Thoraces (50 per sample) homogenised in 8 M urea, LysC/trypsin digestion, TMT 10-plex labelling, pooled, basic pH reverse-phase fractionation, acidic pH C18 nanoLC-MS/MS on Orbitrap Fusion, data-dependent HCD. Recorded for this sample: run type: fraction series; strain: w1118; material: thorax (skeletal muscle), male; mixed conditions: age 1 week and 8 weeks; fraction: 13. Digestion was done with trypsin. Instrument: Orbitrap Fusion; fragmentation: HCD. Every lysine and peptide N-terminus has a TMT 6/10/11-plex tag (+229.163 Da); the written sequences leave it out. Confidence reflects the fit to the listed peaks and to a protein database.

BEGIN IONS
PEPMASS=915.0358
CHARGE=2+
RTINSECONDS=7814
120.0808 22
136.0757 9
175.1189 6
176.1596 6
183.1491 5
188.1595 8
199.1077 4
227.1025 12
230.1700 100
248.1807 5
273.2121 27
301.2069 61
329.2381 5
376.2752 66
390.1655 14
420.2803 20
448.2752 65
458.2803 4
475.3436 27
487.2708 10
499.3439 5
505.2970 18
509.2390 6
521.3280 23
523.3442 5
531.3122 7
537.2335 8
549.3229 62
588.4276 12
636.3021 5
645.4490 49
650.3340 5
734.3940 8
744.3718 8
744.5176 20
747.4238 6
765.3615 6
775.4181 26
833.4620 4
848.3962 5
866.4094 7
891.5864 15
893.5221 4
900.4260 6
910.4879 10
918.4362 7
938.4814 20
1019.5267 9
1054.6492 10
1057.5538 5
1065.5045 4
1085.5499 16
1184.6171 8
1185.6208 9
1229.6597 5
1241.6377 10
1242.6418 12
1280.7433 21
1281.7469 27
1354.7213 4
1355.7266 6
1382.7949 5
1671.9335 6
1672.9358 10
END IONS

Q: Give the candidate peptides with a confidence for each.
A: AFTPEYFVGLVK
Assignment confidence: high, 99%

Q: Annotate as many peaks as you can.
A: 120.0808: Imm-F, 136.0757: Imm-Y, 199.1077: TP internal, 227.1025: PE internal, 230.1700: cleaved tag, 273.2121: a1, 301.2069: b1, 376.2752: y1, 390.1655: PEY internal, 420.2803: a2, 448.2752: b2, 475.3436: y2, 521.3280: a3, 531.3122: b3-H2O, 537.2335: PEYF internal, 549.3229: b3, 588.4276: y3, 636.3021: PEYFV internal, 645.4490: y4, 744.5176: y5, 747.4238: a5, 775.4181: b5, 891.5864: y6, 910.4879: a6, 938.4814: b6, 1054.6492: y7, 1057.5538: a7, 1085.5499: b7, 1184.6171: b8, 1185.6208: b8+i, 1241.6377: b9, 1242.6418: b9+i, 1280.7433: y9, 1281.7469: y9+i, 1354.7213: b10, 1355.7266: b10+i

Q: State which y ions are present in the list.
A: y1, y2, y3, y4, y5, y6, y7 and y9.

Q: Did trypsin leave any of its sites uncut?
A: No, none.

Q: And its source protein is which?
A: MIP06114p (CG8834-RA, C1C3H7), residues 274 to 285 (shared; other genes: 1).